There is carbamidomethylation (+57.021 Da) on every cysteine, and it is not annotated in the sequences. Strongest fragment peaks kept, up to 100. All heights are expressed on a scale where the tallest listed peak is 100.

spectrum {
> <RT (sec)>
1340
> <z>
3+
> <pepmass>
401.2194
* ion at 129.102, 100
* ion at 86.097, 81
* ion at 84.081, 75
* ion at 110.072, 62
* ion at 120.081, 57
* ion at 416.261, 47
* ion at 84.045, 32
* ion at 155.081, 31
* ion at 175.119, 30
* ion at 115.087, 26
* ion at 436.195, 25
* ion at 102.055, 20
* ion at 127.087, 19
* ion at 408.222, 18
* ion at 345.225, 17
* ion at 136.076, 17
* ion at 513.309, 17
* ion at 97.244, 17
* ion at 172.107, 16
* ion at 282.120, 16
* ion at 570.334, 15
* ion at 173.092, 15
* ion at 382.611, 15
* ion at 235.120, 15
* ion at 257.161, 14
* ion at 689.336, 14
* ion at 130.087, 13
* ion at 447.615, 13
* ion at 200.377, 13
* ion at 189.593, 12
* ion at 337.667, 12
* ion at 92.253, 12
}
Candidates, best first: {"SGHPGPVGPAGVR(+14.02)": "moderate"}
Measured neutral mass: 1200.636 Da
Ion assignments: 110.072: imm H, 172.107: y1-17, 257.161: y5^2, 282.120: b3, 345.225: y3, 408.222: internal PGPVG, 416.261: y4, 436.195: b5, 513.309: y5, 570.334: y6, 689.336: b8

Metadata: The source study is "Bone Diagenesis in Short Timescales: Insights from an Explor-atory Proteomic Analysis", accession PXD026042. Sample species: Rattus rattus. Exploratory bottom-up proteomics of rat limb bones to see how post-mortem conditions affect bone protein decay over short forensic timescales. Whole carcasses and excised fleshed limbs were exposed on a plastic surface, and defleshed bones were buried in soil. Samples were retrieved at intervals over 28 weeks, with 0-week controls. The sample: material: limb bone; extract: acid-insoluble guanidine hydrochloride extract. Peptides were produced with trypsin as the protease. Instrument: Q Exactive HF.